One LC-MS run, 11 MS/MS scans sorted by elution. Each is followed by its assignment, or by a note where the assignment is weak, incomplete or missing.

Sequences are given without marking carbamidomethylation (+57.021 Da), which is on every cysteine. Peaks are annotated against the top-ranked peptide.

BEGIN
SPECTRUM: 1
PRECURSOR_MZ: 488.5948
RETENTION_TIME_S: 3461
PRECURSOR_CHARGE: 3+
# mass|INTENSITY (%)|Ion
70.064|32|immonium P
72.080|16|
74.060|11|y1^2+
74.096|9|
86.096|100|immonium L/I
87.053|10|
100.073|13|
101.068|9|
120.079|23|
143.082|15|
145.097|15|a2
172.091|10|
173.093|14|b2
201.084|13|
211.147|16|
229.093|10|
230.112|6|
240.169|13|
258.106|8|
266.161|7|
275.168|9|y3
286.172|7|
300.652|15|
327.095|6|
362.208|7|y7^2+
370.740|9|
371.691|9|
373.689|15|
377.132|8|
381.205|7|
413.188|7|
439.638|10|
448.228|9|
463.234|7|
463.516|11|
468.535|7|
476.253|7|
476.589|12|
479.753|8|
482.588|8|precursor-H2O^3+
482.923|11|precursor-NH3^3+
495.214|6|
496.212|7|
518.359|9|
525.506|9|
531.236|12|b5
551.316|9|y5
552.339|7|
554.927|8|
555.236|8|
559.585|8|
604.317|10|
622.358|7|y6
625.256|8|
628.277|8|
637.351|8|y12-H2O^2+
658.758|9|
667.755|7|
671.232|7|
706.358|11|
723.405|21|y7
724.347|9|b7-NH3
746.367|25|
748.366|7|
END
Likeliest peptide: TAEQTPLTALYAGK
Posterior probability: 0.98
Other contenders: n/a

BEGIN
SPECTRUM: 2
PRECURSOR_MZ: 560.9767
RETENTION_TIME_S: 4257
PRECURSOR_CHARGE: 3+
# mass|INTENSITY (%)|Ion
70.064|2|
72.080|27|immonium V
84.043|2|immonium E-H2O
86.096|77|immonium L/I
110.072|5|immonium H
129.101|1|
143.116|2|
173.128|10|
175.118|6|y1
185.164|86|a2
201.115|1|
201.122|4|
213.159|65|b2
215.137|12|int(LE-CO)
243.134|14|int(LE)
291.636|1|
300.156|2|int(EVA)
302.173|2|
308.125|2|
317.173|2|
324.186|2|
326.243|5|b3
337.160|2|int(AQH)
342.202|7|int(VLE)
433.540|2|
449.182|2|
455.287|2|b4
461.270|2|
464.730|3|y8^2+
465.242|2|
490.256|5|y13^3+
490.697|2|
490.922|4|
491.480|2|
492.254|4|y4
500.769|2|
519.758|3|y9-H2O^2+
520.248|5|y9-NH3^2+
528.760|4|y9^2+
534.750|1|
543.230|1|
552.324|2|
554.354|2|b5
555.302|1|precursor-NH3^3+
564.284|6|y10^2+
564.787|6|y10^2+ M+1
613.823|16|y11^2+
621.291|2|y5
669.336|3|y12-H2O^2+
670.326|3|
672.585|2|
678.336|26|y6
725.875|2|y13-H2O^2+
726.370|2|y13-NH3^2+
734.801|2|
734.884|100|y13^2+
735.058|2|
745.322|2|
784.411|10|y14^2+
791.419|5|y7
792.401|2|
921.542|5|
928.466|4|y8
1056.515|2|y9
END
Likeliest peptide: LVLEVAQHLGESMVR
Posterior probability: 0.99
Other contenders: n/a

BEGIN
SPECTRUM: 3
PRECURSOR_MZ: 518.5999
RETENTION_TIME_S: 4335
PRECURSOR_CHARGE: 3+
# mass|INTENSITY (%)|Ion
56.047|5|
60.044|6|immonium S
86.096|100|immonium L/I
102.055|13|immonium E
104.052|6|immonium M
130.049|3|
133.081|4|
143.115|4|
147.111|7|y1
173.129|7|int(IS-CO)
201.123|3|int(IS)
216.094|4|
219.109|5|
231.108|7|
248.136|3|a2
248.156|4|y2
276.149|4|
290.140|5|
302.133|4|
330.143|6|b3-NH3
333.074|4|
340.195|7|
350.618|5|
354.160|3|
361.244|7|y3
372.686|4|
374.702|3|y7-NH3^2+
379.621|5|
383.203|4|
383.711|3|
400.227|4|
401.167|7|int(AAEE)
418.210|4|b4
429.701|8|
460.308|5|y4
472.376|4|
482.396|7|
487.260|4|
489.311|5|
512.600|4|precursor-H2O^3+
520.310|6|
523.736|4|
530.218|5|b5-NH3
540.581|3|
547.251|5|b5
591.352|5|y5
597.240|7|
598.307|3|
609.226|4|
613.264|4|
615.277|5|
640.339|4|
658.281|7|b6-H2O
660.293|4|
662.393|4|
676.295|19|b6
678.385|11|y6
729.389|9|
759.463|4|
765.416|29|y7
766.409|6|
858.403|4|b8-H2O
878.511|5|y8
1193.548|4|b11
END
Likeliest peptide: QFAAEEISSMVLTK
Posterior probability: 0.99
Other contenders: n/a

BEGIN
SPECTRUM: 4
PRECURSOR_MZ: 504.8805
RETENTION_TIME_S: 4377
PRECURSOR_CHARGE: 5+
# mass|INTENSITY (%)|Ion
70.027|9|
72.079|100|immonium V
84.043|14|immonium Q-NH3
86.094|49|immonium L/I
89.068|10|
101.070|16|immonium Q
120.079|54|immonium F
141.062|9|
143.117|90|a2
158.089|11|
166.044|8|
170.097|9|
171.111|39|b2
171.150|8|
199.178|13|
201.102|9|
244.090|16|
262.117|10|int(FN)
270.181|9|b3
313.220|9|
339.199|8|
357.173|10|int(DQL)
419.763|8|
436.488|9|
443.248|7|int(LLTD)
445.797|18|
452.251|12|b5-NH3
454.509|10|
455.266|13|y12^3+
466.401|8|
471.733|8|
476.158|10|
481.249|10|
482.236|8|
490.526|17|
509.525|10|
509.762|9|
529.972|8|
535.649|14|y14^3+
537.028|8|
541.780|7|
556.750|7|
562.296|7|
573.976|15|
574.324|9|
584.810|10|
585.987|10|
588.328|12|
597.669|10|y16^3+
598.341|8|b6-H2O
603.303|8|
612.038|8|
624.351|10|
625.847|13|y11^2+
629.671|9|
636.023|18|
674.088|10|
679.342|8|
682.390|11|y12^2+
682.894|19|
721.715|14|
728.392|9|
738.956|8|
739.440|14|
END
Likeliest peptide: AVVAQFNADQLLTDRPHVSALVR
Posterior probability: 0.90
Other contenders: n/a

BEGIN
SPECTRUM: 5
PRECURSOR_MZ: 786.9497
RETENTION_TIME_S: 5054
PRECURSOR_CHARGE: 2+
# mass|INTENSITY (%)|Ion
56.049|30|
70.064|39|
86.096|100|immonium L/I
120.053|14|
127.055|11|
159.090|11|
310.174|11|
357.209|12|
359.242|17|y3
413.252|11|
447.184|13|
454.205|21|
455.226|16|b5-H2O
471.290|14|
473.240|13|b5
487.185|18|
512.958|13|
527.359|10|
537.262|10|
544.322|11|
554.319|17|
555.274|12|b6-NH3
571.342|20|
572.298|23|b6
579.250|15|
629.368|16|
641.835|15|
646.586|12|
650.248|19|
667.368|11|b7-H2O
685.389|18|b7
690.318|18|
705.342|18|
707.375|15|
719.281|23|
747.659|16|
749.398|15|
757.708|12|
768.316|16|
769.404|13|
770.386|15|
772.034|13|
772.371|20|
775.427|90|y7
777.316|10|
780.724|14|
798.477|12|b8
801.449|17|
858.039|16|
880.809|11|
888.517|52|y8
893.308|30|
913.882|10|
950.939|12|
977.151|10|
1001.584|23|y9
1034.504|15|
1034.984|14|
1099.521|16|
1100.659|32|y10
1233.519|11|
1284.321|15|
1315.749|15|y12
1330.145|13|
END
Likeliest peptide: SGLSQVLISTDLLAR
Posterior probability: 0.90
Other contenders: n/a

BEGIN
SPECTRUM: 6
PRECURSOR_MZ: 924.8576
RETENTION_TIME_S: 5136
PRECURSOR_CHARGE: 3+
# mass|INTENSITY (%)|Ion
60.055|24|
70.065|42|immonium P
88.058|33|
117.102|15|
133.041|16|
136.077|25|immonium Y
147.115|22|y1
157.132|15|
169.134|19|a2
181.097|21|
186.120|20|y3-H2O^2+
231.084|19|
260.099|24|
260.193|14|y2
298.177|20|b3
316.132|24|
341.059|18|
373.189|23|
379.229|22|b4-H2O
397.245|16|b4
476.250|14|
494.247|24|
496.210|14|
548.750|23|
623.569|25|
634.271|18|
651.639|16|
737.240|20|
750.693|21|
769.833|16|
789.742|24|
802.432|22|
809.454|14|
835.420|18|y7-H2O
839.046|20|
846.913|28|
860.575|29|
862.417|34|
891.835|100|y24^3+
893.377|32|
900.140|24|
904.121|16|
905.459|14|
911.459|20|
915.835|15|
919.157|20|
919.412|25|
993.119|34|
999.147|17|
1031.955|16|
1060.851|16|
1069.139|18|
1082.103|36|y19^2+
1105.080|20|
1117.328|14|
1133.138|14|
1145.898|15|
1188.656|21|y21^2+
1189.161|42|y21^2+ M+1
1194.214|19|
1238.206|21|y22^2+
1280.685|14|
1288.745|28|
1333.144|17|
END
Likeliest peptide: VPTVNVSVVDLTVRIQKAATYEEIK
Posterior probability: 0.60
Other contenders: another sequence or form (0.40)

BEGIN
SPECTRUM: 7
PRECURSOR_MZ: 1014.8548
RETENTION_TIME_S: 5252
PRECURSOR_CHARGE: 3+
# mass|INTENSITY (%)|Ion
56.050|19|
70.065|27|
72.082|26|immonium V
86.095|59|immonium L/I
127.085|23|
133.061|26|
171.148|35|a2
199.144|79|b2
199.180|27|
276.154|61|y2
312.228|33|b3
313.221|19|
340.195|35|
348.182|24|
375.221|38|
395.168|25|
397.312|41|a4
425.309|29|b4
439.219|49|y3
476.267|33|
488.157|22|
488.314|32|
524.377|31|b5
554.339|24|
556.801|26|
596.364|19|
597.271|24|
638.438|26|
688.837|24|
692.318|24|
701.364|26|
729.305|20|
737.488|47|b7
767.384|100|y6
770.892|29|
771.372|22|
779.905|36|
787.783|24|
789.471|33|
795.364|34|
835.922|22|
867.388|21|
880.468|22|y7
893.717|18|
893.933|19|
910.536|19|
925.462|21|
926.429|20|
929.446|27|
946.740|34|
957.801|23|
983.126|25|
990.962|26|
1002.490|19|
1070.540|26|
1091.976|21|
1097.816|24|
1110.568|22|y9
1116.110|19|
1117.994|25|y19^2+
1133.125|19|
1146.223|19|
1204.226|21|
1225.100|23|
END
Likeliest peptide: VVLIVNVASQCGLTNSNYTELSQLYEK
Posterior probability: 0.90
Other contenders: n/a

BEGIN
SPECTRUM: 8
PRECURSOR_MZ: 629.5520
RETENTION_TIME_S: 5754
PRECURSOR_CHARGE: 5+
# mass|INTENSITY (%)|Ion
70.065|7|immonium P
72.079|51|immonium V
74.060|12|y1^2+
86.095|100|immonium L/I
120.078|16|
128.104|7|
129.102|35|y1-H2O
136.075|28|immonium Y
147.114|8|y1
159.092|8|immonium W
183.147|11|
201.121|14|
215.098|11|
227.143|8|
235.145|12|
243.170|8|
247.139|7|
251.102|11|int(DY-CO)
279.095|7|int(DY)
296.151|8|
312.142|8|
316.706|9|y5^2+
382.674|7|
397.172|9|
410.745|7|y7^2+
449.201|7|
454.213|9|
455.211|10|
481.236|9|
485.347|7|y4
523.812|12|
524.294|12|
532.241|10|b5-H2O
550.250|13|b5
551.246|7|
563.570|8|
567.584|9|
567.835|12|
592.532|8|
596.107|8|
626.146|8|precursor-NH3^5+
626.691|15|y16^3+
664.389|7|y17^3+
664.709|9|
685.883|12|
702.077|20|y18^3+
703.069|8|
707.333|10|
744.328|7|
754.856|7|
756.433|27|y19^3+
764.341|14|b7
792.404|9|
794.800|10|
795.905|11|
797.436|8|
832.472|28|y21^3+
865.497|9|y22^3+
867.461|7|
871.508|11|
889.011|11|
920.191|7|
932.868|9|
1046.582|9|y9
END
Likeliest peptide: LGTDYVDLYLIHWPVALKPETSFPIKK
Posterior probability: 0.90
Other contenders: n/a

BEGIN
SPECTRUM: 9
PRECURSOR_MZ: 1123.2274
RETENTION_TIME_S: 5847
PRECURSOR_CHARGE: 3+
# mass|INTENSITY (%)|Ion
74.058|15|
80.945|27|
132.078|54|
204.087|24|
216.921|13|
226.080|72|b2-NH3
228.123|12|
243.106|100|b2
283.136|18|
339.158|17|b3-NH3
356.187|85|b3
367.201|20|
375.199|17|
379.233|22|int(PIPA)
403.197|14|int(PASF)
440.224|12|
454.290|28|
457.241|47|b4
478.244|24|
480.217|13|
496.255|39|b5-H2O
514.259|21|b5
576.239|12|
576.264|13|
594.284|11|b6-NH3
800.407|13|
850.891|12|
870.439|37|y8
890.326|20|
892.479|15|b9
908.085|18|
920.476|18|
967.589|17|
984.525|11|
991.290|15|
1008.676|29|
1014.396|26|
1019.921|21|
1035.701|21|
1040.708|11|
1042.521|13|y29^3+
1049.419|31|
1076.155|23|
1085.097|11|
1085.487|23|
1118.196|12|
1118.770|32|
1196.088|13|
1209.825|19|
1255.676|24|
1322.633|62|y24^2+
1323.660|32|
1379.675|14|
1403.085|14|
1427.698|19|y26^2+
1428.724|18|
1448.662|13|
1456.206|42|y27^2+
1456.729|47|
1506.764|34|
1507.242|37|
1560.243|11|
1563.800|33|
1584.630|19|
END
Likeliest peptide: NQLTGPIPASFGDLTGDNFYLYLSHNQLSGK
Posterior probability: 0.60
Other contenders: another sequence or form (0.40)

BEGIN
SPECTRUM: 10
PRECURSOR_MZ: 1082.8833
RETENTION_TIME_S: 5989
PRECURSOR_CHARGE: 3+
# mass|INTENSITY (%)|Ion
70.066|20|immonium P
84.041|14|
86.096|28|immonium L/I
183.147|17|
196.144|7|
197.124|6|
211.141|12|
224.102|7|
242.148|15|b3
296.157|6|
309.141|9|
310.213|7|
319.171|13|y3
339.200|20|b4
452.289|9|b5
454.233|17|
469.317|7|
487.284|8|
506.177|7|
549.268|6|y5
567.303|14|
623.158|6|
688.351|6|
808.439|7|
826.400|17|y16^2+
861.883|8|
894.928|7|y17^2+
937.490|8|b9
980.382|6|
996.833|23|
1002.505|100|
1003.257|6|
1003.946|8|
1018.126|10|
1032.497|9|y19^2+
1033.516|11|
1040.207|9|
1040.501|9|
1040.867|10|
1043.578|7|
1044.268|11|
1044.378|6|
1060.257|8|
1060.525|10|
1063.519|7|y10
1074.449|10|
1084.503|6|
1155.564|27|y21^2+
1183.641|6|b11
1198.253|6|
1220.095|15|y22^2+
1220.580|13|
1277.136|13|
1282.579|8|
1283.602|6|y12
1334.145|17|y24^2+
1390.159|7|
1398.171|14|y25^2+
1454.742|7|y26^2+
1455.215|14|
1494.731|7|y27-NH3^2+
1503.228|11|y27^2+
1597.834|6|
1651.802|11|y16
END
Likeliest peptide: AGLPLQDLEFVQFHPTGIYGAGCLITEGSR
Posterior probability: 0.90
Other contenders: n/a

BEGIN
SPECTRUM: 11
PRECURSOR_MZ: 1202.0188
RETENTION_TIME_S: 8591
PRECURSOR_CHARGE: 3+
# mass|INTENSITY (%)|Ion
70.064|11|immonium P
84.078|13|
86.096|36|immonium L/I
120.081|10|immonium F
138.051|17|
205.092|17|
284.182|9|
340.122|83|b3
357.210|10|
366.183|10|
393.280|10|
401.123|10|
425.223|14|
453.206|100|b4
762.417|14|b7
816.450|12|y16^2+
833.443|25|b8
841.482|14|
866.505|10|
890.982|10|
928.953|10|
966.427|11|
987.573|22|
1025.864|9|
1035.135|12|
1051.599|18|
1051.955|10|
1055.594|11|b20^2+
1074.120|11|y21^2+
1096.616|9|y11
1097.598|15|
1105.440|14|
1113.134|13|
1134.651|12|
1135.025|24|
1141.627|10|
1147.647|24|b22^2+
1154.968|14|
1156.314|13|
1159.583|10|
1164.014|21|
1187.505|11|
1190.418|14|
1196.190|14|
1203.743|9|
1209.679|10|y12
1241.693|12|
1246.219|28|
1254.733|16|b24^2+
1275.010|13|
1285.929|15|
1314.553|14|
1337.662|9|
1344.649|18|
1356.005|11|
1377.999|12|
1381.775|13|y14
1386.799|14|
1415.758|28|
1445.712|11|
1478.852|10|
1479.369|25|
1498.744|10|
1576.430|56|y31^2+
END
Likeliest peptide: DSHIPVLAPLPIGFAVFVVHLATIPITGTGINPAR
Posterior probability: 0.90
Other contenders: n/a

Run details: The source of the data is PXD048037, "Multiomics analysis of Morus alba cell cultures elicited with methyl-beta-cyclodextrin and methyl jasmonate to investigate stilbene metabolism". The sample was prepared from Morus alba. Morus alba cell suspension cultures were elicited with methyl-beta-cyclodextrin plus methyl jasmonate to study stilbene biosynthesis. Elicited and control cultures were sampled over a time course, and label-free proteomics was run at 24, 48 and 72 hours alongside RNA-seq used to reannotate the genome. Experimental condition: material: suspension culture cells; extract: total protein, phenol extraction, tryptic digest; time: 72 h. Proteolysis was carried out with trypsin. Setup: 6550 iFunnel Q-TOF LC/MS, CID.